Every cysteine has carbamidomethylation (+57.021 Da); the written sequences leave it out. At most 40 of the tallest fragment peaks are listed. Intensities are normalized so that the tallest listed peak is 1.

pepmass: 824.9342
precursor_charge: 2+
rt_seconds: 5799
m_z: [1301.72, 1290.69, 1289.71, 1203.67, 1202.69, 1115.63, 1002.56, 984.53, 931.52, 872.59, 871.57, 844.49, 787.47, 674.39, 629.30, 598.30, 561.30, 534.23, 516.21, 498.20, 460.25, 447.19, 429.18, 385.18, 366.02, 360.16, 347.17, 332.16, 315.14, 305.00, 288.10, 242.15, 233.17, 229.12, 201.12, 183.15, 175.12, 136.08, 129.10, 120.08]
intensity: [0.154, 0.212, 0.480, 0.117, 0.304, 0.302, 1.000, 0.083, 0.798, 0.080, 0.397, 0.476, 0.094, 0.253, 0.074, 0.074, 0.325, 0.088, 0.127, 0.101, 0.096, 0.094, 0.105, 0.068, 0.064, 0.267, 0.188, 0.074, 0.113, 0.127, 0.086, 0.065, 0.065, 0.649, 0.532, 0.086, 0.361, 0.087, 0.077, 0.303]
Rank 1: DLMSSLASGLLTIGDR (confidence 0.99)
PTMs: none
Chemical formula: C69H121N19O25S
Monoisotopic mass: 1647.8502 Da
Precursor mass error: +2.2 ppm
Explained intensity: 73%
Precursor neutral mass: 1647.854 Da
Order not shown by the fragments: D1-L2, G14-D15
Peak labels: {"175.12": "y1+", "201.12": "a2+", "229.12": "b2+", "347.17": "y3+", "360.16": "b3+", "429.18": "b4-H2O+", "447.19": "b4+", "460.25": "y4+", "516.21": "b5-H2O+", "534.23": "b5+", "561.30": "y5+", "629.30": "b6-H2O+", "674.39": "y6+", "787.47": "y7+", "844.49": "y8+", "931.52": "y9+", "1002.56": "y10+", "1115.63": "y11+", "1202.69": "y12+", "1289.71": "y13+"}

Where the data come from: The sample was digested using trypsin. The mass spectrometer used was Q Exactive HF-X, with HCD as the fragmentation method.